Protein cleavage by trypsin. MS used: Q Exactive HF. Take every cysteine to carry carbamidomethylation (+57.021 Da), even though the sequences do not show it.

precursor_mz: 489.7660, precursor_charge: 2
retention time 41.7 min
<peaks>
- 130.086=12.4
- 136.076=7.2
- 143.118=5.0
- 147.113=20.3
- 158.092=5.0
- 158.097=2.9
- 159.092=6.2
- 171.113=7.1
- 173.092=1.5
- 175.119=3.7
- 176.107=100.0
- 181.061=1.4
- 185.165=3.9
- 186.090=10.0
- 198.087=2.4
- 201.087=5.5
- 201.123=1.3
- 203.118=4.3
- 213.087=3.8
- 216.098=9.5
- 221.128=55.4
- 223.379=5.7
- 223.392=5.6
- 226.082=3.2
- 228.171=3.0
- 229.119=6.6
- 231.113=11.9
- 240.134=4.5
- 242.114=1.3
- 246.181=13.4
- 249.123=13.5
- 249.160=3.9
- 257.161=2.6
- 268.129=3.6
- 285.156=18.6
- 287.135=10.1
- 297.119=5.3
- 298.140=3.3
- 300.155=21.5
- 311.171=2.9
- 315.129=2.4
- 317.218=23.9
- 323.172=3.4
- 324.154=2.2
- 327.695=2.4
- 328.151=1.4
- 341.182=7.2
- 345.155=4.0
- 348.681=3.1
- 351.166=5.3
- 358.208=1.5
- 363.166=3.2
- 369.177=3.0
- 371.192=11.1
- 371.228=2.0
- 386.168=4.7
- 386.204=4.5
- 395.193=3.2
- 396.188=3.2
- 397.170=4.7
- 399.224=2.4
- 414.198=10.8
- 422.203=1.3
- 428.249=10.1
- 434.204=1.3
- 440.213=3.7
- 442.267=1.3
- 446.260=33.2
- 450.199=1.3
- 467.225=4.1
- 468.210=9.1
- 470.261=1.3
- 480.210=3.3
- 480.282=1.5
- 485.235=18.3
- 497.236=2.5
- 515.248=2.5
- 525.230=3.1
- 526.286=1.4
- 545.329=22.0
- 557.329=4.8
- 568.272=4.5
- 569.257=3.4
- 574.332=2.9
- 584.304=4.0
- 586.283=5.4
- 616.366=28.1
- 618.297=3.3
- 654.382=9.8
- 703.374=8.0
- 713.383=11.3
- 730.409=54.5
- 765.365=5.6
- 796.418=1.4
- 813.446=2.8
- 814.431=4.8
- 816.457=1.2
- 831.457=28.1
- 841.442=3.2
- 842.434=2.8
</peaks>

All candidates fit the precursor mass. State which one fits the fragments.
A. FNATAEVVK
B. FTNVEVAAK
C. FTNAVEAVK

C = FTNAVEAVK.

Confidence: 0.99
Assigned peaks:
  147.113 y1
  246.181 y2
  317.218 y3
  446.260 y4
  545.329 y5
  616.366 y6
  730.409 y7
  831.457 y8
  249.123 b2
  363.166 b3
  434.204 b4
  130.086 y1-NH3
  228.171 y2-H2O
  428.249 y4-H2O
  713.383 y7-NH3
  813.446 y8-H2O
  814.431 y8-NH3
  231.113 b2-H2O
  345.155 b3-H2O
  221.128 a2
  143.118 internal AV-CO
  171.113 internal AV
  173.092 internal EA-CO
  198.087 internal TN-H2O
  201.087 internal EA
  201.123 internal VE-CO
  216.098 internal TN
  229.119 internal VE
  285.156 internal NAV
  287.135 internal TNA
  300.155 internal AVE
  371.192 internal AVEA
  386.204 internal TNAV
  399.224 internal VEAV
  414.198 internal NAVE